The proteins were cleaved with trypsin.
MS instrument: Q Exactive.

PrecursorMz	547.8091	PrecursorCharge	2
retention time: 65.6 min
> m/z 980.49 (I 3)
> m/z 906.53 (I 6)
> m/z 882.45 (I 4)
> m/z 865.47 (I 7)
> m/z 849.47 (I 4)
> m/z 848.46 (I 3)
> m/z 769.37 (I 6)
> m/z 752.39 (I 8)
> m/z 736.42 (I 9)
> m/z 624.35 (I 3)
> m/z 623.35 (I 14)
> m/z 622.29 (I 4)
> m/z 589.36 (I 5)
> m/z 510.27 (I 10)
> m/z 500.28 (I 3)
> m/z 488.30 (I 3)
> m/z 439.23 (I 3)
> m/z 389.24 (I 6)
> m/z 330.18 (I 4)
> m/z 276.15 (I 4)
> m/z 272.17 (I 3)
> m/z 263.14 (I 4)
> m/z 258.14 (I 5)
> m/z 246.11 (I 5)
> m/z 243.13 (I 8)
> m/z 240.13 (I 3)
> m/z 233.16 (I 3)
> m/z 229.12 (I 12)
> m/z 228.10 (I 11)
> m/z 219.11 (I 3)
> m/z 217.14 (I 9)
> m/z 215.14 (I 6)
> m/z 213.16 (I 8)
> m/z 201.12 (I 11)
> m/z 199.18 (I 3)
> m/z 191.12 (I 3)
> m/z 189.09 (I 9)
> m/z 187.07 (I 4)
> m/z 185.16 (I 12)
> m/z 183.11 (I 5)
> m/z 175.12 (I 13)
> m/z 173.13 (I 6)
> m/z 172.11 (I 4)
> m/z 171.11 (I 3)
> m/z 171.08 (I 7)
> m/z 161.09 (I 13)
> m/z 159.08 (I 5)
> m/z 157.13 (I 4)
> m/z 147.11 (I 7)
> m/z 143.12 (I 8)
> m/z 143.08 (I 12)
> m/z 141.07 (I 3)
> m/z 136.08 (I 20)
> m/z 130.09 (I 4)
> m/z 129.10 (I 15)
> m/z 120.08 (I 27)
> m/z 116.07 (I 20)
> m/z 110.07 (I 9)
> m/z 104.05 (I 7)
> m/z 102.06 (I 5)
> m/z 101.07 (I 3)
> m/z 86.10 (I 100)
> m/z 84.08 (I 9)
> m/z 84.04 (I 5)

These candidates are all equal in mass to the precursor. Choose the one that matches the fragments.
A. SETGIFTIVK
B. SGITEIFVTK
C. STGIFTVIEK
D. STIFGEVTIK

Answer: C
The matched b and y ions number 2 for A, 3 for B, 9 for C and 4 for D.

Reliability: 99%
Annotation: 84.04 -> imm. E-H2O; 84.08 -> imm. K-NH3; 86.10 -> imm. L/I; 102.06 -> imm. E; 120.08 -> imm. F; 129.10 -> y1-H2O; 130.09 -> y1-NH3; 141.07 -> internal TG-H2O; 143.12 -> internal GI-CO; 147.11 -> y1; 159.08 -> internal TG; 161.09 -> a2; 171.08 -> b2-H2O; 171.11 -> internal GI; 173.13 -> internal TV-CO; 183.11 -> internal TV-H2O; 185.16 -> internal VI-CO; 189.09 -> b2; 201.12 -> internal TV; 213.16 -> internal VI; 215.14 -> internal IE-CO; 228.10 -> b3-H2O; 243.13 -> internal IE; 246.11 -> b3; 258.14 -> y2-H2O; 276.15 -> y2; 389.24 -> y3; 488.30 -> y4; 589.36 -> y5; 736.42 -> y6; 906.53 -> y8